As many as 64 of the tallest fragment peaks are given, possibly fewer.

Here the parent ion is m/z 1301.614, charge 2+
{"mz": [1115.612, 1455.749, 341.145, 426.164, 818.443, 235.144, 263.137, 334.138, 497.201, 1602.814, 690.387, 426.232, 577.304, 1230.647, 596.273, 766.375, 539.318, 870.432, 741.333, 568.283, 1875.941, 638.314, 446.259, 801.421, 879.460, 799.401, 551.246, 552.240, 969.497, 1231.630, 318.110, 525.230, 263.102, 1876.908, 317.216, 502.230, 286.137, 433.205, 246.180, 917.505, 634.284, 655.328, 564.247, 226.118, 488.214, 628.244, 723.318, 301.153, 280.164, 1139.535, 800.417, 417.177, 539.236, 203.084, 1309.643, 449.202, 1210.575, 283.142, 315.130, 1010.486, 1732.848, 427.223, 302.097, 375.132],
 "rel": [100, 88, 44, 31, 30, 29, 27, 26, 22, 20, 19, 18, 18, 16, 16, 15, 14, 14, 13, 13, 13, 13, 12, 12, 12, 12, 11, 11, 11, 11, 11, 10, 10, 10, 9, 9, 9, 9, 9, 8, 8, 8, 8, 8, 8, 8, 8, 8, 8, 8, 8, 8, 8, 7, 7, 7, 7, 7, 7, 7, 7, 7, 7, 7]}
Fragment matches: {"203.084": "int. AM", "226.118": "int. PQ", "235.144": "a2+", "246.180": "y2+", "263.102": "int. FD", "263.137": "b2+", "317.216": "y3+", "318.110": "int. DAM", "334.138": "int. FDA", "341.145": "int. PQD", "375.132": "int. DAMG", "426.164": "int. YFD", "426.232": "int. PTVQ", "446.259": "y4+", "488.214": "int. FPQD", "497.201": "int. YFDA", "502.230": "int. EFPQ", "525.230": "b4+", "539.318": "int. PTVQL", "577.304": "y5+", "596.273": "b5+", "638.314": "int. PQDPTV", "690.387": "y6+", "801.421": "y7-NH3+", "818.443": "y7+", "917.505": "y8+", "1115.612": "y10+", "1230.647": "y11+", "1455.749": "y13+", "1602.814": "y14+", "1875.941": "y17+"}
Plausible peptides:
#1 VYFDAMGSEFPQDPTVQLMEAVK	almost certain, 99%
Share of listed intensity explained: 69%
Cleavages seen: 15 of 22
Neutral mass: 2601.213 Da

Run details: Sample details: organism: human gut metagenome; material: feces. Protease: trypsin. Instrument: Q Exactive HF.